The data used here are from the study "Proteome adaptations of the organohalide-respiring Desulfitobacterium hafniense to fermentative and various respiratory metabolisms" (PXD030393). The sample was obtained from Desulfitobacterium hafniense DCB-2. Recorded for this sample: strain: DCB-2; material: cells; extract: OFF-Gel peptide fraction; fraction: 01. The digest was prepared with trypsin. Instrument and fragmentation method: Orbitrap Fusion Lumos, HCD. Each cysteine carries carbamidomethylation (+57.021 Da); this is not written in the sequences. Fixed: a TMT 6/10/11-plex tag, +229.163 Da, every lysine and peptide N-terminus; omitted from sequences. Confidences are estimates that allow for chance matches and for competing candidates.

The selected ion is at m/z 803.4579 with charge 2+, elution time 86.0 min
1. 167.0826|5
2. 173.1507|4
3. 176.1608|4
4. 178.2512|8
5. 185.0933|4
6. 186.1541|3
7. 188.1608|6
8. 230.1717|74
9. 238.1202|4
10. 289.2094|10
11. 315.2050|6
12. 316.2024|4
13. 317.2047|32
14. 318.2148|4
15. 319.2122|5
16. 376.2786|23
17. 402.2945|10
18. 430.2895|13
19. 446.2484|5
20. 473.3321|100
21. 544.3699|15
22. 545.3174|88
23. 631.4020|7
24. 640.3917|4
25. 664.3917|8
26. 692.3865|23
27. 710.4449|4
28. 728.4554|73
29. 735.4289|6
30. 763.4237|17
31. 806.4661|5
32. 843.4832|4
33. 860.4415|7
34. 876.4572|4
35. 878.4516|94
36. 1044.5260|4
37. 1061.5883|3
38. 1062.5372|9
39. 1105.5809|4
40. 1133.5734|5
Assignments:
| m/z | ion |
|---|---|
| 167.0826 | PS-H2O internal |
| 185.0933 | PS internal |
| 230.1717 | intact tag |
| 289.2094 | a1 |
| 317.2047 | b1 |
| 376.2786 | y1 |
| 402.2945 | a2 |
| 430.2895 | b2 |
| 473.3321 | y2 |
| 544.3699 | y3 |
| 545.3174 | b3 |
| 631.4020 | y4 |
| 664.3917 | a4 |
| 692.3865 | b4 |
| 710.4449 | y5-H2O |
| 728.4554 | y5 |
| 735.4289 | a5 |
| 763.4237 | b5 |
| 843.4832 | y6 |
| 860.4415 | b6-H2O |
| 878.4516 | b6 |
| 1044.5260 | b8-H2O |
| 1061.5883 | y8 |
| 1062.5372 | b8 |
| 1105.5809 | a9 |
| 1133.5734 | b9 |
Candidate peptides:
1. SLDFADPSAPK | 99%
PTMs: only the fixed ones; Elemental formula: C67[13C]8H118N14[15N]2O22; Protein match: Proteinase inhibitor I4 serpin (Dhaf_0296, B8G0U4); Location: 169-179; Species: Desulfitobacterium hafniense